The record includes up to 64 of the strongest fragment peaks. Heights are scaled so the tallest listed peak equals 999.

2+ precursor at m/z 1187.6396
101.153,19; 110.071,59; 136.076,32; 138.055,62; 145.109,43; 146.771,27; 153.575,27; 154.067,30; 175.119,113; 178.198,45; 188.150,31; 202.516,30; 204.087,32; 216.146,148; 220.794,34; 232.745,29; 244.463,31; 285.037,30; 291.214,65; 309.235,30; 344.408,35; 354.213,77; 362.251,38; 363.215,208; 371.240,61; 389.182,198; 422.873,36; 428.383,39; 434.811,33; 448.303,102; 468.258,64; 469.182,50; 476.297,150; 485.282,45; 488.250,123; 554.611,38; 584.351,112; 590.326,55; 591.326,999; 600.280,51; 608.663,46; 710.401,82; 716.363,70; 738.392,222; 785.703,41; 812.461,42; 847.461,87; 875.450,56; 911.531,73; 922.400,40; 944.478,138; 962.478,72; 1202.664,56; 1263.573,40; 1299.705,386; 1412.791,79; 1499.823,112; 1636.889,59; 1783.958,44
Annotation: y1+ = 175.119; y3+ = 371.240; y4+ = 485.282; y5+ = 584.351; y7+ = 812.461; y8+ = 911.531; y10+ = 1202.664; y11+ = 1299.705; y12+ = 1412.791; y13+ = 1499.823; y14+ = 1636.889; y15+ = 1783.958; b1+ = 216.146; b2+ = 363.215; b3+ = 476.297; b4+ = 591.326; b5+ = 738.392; b6+ = 875.450; b7+ = 962.478; y3-NH3+ = 354.213; y4-NH3+ = 468.258; b7-H2O+ = 944.478; a1+ = 188.150; a3+ = 448.303; a5+ = 710.401; a6+ = 847.461; PYQ internal = 389.182; PYQV internal = 488.250; PYQVVE internal = 716.363; imm(H) = 110.071; imm(Y) = 136.076; tag ion = 145.109
ID: [+144.1021]-AFLDFHSLPYQVVEVNPVR (prob. 99%)
Mods: an iTRAQ 4-plex tag on the N-terminus
Elemental formula: C109[13C]3H168N27[15N]O29
Error: +1.8 ppm
Cleavages seen: 15 of 18
Species: Mus musculus
Residues the ladder does not order: Y10-Q11, V13-E14, P17-V18

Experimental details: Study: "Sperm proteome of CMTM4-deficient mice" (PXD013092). Origin (species): Mus musculus. Sample conditions: material: sperm; itraq mix: Cmtm4 knockout and wild type. The proteins had been digested by trypsin. MS instrument: Q Exactive.